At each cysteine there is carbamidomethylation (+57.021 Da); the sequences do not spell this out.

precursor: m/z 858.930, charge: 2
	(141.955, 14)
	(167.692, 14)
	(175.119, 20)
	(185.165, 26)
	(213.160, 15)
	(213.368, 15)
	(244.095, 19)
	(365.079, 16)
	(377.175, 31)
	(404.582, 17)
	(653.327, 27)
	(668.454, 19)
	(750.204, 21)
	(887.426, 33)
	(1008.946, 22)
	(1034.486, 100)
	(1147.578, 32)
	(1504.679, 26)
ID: LVDQNIFSFYLSRD
Match probability: 90%
Modified residues: none
Intensity explained: 66%
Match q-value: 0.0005
Source protein: Cathepsin D (CTSD, P07339)
Position in protein: 223-236
Species: Homo sapiens
Specificity: one end was not made by the enzyme
Peak labels:
	(141.955, 14) "n/a"
	(167.692, 14) "n/a"
	(175.119, 20) "n/a"
	(185.165, 26) "a2"
	(213.160, 15) "b2"
	(213.368, 15) "n/a"
	(244.095, 19) "int(DQ)"
	(365.079, 16) "n/a"
	(377.175, 31) "y3"
	(404.582, 17) "n/a"
	(653.327, 27) "y5"
	(668.454, 19) "n/a"
	(750.204, 21) "n/a"
	(887.426, 33) "y7"
	(1008.946, 22) "n/a"
	(1034.486, 100) "y8"
	(1147.578, 32) "y9"
	(1504.679, 26) "y12"

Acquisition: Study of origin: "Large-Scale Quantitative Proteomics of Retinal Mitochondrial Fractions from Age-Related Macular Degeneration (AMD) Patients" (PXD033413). The material is from Homo sapiens. Recorded for this sample: material: retinal pigment epithelium, organelle-enriched fraction; clinical group: early AMD (Minnesota Grading System stage 2). Digestion of the proteins employed trypsin. For these measurements the instrument was Orbitrap Fusion Lumos.